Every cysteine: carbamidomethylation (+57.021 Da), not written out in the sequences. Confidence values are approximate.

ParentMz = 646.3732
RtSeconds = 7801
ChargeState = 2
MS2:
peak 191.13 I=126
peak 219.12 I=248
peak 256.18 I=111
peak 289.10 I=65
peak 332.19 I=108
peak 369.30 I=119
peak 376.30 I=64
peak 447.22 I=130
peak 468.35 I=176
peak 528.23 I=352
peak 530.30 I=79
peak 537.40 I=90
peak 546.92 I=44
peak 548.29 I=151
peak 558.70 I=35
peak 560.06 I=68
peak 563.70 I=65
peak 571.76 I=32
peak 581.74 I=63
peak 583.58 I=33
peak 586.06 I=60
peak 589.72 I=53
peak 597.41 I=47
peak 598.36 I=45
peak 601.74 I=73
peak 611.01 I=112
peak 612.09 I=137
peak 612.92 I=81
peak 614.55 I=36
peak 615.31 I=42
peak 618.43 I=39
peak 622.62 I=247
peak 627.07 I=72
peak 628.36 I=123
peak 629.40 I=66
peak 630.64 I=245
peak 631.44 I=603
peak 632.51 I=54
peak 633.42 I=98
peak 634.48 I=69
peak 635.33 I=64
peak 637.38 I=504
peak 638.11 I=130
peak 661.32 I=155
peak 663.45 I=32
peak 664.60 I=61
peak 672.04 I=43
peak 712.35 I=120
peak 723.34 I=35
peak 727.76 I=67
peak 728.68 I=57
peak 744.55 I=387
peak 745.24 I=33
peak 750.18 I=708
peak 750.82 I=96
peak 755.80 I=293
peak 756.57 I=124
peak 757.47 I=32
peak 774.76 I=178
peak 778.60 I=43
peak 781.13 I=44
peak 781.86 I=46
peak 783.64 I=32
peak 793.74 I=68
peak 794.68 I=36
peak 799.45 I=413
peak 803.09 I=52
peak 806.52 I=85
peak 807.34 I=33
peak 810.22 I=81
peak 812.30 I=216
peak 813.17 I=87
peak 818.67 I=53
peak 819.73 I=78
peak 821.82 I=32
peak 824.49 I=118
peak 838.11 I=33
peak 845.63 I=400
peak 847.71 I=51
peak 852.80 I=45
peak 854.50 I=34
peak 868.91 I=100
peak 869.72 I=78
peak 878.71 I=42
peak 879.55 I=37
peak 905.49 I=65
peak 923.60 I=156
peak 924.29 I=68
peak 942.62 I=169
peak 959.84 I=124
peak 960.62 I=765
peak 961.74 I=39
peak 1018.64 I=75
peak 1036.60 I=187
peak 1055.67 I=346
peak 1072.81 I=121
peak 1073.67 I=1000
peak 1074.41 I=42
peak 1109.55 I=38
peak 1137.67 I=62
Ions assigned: 191.13 is a2; 219.12 is b2; 256.18 is y2; 332.19 is b3; 369.30 is y3; 447.22 is b4; 468.35 is y4; 530.30 is b5-H2O; 537.40 is y9++; 548.29 is b5; 611.01 is y10++; 631.44 is y5; 632.51 is y5 isotope; 633.42 is a6; 637.38 is prec-H2O++; 661.32 is b6; 744.55 is y6; 806.52 is b7-H2O; 807.34 is b7-H2O isotope; 824.49 is b7; 845.63 is y7; 905.49 is b8-H2O; 923.60 is b8; 942.62 is y8-H2O; 960.62 is y8; 961.74 is y8 isotope; 1018.64 is b9-H2O; 1036.60 is b9; 1073.67 is y9; 1137.67 is b10
Plausible peptides:
* AFLDTIYVLTK[Label:13C(6)15N(2)]: firm, 99%
Modifications: a heavy SILAC label on K11 | Mass error: +0.3 ppm | Share of listed intensity explained: 49% | Cleavages seen: 10 of 10 | Source protein: Uncharacterized protein (NWMN_1187, A0A0H3KCG1) | Location: 407-417 | Precursor neutral mass: 1290.732 Da | Order not fixed by the main ion series: none

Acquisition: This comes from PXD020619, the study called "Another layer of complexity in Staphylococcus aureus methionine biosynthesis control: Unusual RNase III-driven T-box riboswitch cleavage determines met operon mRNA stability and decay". The sample is from Staphylococcus aureus subsp. aureus str. Newman. The proteins had been digested by trypsin. Fragmentation type: CID. Fragment m/z values are accurate only to about 0.5.